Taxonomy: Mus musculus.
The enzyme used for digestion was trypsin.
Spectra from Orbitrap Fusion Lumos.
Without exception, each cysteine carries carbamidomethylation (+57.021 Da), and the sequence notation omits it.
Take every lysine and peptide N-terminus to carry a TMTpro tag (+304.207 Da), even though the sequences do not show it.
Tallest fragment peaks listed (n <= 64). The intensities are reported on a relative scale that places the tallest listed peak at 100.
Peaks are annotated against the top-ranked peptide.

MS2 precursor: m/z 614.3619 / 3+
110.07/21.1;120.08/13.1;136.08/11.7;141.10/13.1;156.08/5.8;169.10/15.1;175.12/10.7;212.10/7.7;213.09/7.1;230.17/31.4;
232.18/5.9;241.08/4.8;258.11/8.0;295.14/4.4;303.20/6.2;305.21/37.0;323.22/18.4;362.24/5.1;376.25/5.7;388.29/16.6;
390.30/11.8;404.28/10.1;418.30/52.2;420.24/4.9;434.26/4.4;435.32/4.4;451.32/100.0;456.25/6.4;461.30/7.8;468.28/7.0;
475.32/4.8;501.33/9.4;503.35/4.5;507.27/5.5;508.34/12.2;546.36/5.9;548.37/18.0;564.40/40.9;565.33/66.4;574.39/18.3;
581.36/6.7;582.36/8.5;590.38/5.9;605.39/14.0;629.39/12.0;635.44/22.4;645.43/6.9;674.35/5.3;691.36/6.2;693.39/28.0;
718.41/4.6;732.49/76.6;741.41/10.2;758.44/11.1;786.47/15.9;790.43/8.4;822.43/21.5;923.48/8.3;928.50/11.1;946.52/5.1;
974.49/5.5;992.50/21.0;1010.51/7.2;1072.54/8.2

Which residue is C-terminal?
K, lysine.

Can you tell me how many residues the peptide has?
Number of residues: 11.

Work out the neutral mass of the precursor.
1840.064 Da, calculated as (m/z − 1.00728) × 3.

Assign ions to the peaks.
141.10 (internal-PA-28), 169.10 (internal-PA), 258.11 (internal-QE), 305.21 (tag ion), 390.30 (a1), 418.30 (b1), 451.32 (y1), 501.33 (b2-64), 564.40 (y2), 565.33 (b2), 629.39 (b3-64), 635.44 (y3), 693.39 (b3), 732.49 (y4), 758.44 (b4-64), 822.43 (b4), 923.48 (b5), 946.52 (b6-64), 992.50 (b6-18), 1010.51 (b6)

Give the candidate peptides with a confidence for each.
IM(ox)QETSVPALK
Certainty: 99%
Also possible: -

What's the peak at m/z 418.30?
m/z 418.30 corresponds to b1, i.e. the first residue (I), charge 1+.